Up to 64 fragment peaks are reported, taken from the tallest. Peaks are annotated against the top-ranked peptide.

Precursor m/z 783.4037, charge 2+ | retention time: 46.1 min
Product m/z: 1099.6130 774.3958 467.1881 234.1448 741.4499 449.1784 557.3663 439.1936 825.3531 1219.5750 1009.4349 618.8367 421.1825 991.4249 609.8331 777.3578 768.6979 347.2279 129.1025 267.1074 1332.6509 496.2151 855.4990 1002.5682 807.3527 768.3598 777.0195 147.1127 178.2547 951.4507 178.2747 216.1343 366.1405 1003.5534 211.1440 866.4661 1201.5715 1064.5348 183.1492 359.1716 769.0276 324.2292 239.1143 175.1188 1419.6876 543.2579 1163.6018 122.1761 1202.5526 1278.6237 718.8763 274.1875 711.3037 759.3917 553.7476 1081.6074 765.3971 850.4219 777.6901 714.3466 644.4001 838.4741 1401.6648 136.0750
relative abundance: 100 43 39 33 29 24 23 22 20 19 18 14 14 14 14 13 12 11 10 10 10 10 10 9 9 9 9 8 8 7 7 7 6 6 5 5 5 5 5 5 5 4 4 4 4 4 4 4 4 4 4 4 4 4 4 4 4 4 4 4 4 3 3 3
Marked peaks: 1099.61 -> y10+, 774.40 -> precursor-H2O++, 467.19 -> b4+, 234.14 -> y2+, 741.45 -> y7+, 449.18 -> b4-H2O+, 557.37 -> y5+, 439.19 -> a4+, 825.35 -> b7+, 1219.58 -> b11+, 1009.43 -> b9+, 618.84 -> y11++, 991.42 -> b9-H2O+, 609.83 -> y11-H2O++, 347.23 -> y3+, 129.10 -> y1-H2O+, 267.11 -> int EH, 1332.65 -> b12+, 496.22 -> b9-H2O++, 855.50 -> y8+, 1002.57 -> y9+, 147.11 -> y1+, 216.13 -> y2-H2O+, 211.14 -> int PL, 1201.57 -> b11-H2O+, 183.15 -> int PL-CO, 359.17 -> int PFN, 324.23 -> int PLL, 239.11 -> int EH-CO, 1419.69 -> b13+, 543.26 -> int PFNPS, 1202.55 -> b11-NH3+, 718.88 -> y13++, 711.30 -> b6+, 553.75 -> b10++, 1081.61 -> y10-H2O+, 644.40 -> y6+, 838.47 -> y8-NH3+, 1401.66 -> b13-H2O+
Rank 1: EAEHPFNPSPLLSK [99%]
Calculated mass: 1564.7886 Da
Share of listed intensity explained: 78%
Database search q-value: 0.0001
Protein match: Cytochrome P450 2D26 (Cyp2d26, Q8CIM7)
Protein positions: 170-183
Taxon: Mus musculus
Order taken from the database: A2-E3

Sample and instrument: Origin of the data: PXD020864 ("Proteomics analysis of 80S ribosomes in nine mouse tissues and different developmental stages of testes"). Taxon: Mus musculus. Cleaved with trypsin. Instrument: Orbitrap Fusion Lumos, HCD.